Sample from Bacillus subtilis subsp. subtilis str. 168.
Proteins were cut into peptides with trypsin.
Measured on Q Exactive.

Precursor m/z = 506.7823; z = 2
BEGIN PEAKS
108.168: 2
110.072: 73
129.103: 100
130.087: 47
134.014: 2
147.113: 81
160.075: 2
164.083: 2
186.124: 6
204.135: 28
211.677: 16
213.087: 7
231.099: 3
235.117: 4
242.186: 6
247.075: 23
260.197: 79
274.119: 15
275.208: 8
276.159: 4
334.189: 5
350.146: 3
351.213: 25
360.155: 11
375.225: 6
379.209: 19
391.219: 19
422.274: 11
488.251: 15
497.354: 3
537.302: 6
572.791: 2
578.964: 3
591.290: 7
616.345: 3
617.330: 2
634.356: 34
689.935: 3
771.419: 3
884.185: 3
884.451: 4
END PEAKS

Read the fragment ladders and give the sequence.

Precursor m/z 506.7823, charge 2+, neutral mass 1011.550 Da.

y ladder, starting at 19.018 for water plus a proton, read from the C-terminus:
y1 147.113: +128.095 = K
y2 275.208: +128.095 = K
y3 422.274: +147.066 = F
y4 537.302: +115.028 = possibly D
y5 634.356: +97.054 = P
y6 771.419: +137.063 = H
Gap between the last y ion and the whole peptide (MH+): 241.14 = a gap consistent with L/I + Q

Stepping through the b ions from the N-terminus, beginning from a proton (1.007):
b? 379.209: +378.202 = a gap of unknown composition
b? 591.290: +212.081 = a gap consistent with D + P
From the final b ion to the whole peptide (MH+ minus water): 403.26 = a gap of unknown composition

What the steps support is [gap 241.14]HP[gap 115.028]FKK; they leave the rest open.

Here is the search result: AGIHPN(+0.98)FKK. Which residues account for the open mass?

241.14: AGI, 241.143 by calculation
115.028: N(+0.98), 115.027 by calculation
Calculated mass 1011.550 Da; observed 1011.550 Da.

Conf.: 0.99
Ion assignments:
imm H: 110.072
y1-H2O: 129.103
y1-NH3: 130.087
y1: 147.113
internal PN(+0.98): 213.087
internal HP: 235.117
y2: 275.208
internal HPN(+0.98): 350.146
a4: 351.213
internal PN(+0.98)F: 360.155
b4: 379.209
y3: 422.274
internal PN(+0.98)FK: 488.251
y4: 537.302
b6: 591.290
y5-NH3: 617.330
y5: 634.356
y6: 771.419